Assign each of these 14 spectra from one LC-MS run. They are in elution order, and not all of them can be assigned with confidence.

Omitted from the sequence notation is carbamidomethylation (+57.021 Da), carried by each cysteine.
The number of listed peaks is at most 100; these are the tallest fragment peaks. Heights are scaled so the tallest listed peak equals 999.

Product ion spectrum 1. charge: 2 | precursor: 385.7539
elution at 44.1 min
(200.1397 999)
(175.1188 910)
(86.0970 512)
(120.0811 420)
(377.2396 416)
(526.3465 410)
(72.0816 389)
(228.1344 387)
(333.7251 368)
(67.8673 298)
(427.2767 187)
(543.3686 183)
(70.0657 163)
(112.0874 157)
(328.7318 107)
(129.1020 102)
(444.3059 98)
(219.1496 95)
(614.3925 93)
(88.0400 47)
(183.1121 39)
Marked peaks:
175.1188 y1
444.3059 y3
543.3686 y4
228.1344 b3
427.2767 y3-NH3
526.3465 y4-NH3
129.1020 a2
200.1397 a3
377.2396 parent-NH3++
72.0816 imm(V)
86.0970 imm(L/I)
112.0874 imm(R-NH3)
Top candidate: VGAVLRR (0.30); alternatively GLGVRLR (0.10)
Neutral mass: 769.493 Da

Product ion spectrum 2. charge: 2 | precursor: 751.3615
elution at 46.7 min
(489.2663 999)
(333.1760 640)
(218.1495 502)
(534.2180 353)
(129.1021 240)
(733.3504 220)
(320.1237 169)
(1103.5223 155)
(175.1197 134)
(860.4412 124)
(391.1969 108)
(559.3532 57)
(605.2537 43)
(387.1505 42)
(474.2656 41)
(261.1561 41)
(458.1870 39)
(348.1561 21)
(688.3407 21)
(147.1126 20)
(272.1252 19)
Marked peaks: no assignments
Top candidate: no reliable match
Neutral mass: 1500.708 Da

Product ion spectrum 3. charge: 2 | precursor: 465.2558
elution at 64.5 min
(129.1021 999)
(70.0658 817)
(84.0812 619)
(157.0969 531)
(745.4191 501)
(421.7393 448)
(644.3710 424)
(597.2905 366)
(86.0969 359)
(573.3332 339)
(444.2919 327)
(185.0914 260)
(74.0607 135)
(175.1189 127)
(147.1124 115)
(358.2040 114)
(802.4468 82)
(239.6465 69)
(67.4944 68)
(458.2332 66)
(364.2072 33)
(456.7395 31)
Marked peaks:
175.1189 y1
444.2919 y4
573.3332 y5
644.3710 y6
745.4191 y7
421.7393 y8++
185.0914 b2
364.2072 y7-H2O++
157.0969 a2
456.7395 parent-NH3++
70.0658 imm(P)
74.0607 imm(T)
86.0969 imm(L/I)
Top candidate: SPTAEGVLR (0.98)
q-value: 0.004; Neutral mass: 928.497 Da

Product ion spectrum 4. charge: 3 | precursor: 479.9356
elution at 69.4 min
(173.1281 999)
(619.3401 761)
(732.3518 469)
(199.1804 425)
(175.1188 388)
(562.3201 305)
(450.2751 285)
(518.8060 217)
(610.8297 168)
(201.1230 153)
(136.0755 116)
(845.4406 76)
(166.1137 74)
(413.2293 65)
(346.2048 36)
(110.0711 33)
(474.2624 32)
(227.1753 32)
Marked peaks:
175.1188 y1
450.2751 y8++
518.8060 y9++
562.3201 y10++
619.3401 y11++
413.2293 y11+++
201.1230 b2
610.8297 y11-NH3++
173.1281 a2
474.2624 parent-NH3+++
110.0711 imm(H)
Top candidate: SLNSHGIVAIRDR (0.90)
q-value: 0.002; Neutral mass: 1436.785 Da

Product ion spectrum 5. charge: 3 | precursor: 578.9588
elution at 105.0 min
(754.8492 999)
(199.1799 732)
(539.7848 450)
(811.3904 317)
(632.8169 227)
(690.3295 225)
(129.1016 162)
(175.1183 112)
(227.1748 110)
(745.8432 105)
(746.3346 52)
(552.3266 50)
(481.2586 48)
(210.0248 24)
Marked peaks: no assignments
Top candidate: no confident match
Neutral mass: 1733.855 Da

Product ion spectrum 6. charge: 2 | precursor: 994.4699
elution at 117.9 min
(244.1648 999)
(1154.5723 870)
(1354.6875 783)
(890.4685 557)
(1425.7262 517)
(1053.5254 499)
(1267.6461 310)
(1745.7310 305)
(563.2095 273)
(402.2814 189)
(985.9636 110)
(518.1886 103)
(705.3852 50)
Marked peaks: no assignments
Top candidate: no confident match
Neutral mass: 1986.925 Da

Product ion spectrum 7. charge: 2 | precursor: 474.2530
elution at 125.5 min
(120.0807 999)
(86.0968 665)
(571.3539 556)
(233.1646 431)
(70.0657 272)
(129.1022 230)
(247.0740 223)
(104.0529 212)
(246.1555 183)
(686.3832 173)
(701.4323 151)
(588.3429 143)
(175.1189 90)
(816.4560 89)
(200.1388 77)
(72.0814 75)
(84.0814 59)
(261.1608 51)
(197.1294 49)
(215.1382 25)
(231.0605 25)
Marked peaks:
175.1189 y1
588.3429 y5
701.4323 y6
816.4560 y7
247.0740 b2
72.0814 imm(V)
86.0968 imm(L/I)
104.0529 imm(M)
Top candidate: MDLLSNVR (0.90)
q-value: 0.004; Neutral mass: 946.491 Da

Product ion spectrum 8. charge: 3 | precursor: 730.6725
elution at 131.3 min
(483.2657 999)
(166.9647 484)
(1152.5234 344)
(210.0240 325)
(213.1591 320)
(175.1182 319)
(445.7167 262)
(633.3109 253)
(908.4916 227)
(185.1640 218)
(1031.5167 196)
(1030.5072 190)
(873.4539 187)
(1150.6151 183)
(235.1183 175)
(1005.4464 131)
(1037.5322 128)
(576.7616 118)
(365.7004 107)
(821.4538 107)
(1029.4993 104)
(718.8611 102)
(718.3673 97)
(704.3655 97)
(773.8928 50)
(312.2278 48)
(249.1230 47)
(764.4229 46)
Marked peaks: no assignments
Top candidate: no peptide assigned
Neutral mass: 2188.996 Da
Part of the spectrum fits: VLVLESGPAIPPNR (2+, m/z 731.42): y1 175.1182, b2 213.1591, b3 312.2278, y4 483.2657, y9 908.4916, y10 1037.5322, y11 1150.6151

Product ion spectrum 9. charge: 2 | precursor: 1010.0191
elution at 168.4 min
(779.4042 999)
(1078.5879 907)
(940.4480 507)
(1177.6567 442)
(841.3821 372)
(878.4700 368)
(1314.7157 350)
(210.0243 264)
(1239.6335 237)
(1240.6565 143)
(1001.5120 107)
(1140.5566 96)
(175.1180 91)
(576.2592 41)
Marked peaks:
175.1180 y1
779.4042 y7
878.4700 y8
1078.5879 y10
1177.6567 y11
1314.7157 y12
576.2592 b5
841.3821 b7
940.4480 b8
1140.5566 b10
1239.6335 b11
Top candidate: DLFEAQHVTVVPGSYLSR picked at isotope +1 (0.90)
Neutral mass: 2018.024 Da (M+1 peak)

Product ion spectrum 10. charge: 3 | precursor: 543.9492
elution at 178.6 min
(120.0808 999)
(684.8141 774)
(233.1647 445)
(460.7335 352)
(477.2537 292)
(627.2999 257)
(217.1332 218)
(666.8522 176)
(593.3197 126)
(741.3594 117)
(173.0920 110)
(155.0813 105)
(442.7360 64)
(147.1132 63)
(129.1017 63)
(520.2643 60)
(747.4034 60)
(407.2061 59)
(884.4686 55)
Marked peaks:
147.1132 y1
747.4034 y6
884.4686 y7
442.7360 y7++
593.3197 y10++
666.8522 y11++
477.2537 y12+++
129.1017 y1-H2O
173.0920 a2
120.0808 imm(F)
Top candidate: EAPFSTIHLENMLK (0.90)
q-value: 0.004; Neutral mass: 1628.826 Da

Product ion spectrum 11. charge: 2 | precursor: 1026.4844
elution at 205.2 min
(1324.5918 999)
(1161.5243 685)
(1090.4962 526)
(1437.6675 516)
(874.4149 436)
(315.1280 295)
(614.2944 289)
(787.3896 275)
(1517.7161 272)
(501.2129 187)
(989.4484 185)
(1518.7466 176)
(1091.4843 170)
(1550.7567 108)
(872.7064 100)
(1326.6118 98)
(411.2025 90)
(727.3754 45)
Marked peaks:
787.3896 y7
874.4149 y8
989.4484 y9
1090.4962 y10
1161.5243 y11
1324.5918 y12
1437.6675 y13
1550.7567 y14
315.1280 b3
501.2129 b4
614.2944 b5
727.3754 b6
Top candidate: ADQWLLYATDSPWAGNSR picked at isotope +1 (0.90)
Neutral mass: 2050.954 Da (M+1 peak)

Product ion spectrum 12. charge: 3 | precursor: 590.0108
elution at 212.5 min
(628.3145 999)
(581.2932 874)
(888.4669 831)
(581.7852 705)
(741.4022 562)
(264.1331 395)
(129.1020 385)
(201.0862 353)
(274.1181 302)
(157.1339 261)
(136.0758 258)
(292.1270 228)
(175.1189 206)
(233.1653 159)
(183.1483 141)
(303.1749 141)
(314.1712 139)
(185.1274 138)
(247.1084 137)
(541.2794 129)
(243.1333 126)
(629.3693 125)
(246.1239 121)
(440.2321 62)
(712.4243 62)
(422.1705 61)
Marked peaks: no assignments
Top candidate: unknown
Neutral mass: 1767.011 Da

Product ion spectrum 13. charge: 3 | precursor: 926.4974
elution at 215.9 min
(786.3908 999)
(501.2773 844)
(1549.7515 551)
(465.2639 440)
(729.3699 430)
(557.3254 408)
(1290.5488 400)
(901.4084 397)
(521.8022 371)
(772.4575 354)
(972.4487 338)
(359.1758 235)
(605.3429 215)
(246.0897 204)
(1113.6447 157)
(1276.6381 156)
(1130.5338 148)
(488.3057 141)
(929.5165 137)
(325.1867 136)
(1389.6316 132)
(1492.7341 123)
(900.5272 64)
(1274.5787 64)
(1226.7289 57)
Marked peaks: no assignments
Top candidate: unknown
Neutral mass: 2776.470 Da

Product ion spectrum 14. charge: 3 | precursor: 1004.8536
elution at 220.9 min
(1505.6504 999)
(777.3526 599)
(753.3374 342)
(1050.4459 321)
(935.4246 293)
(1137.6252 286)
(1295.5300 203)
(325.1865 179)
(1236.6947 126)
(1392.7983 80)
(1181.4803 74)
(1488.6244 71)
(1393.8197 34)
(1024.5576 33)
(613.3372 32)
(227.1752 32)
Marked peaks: no assignments
Top candidate: unassigned
Neutral mass: 3011.539 Da
Part of the spectrum fits: LIAEWKPDAIVVGLPLNMDGTPSEMSAR (3+, m/z 1004.19): b2 227.1752, b5 613.3372, y7 777.3526, y9 935.4246, y10 1050.4459, b10 1137.6252, b11 1236.6947, y12 1295.5300

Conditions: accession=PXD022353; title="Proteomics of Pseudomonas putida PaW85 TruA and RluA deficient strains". The sample comes from Pseudomonas putida KT2440. The study asks how loss of the tRNA pseudouridine synthases TruA or RluA changes the proteome of Pseudomonas putida, in relation to an elevated mutation frequency. Wild-type, truA deletion and rluA deletion strains were grown in three independent cultures each to mid-log phase and compared by label-free whole-cell proteomics. Experimental condition: strain: PaW85 (KT2440 isogenic); material: whole cells; genotype: rluA deletion; medium: M9 glucose + casamino acids; time: mid-log phase. Digested with trypsin. Measured on LTQ Orbitrap XL.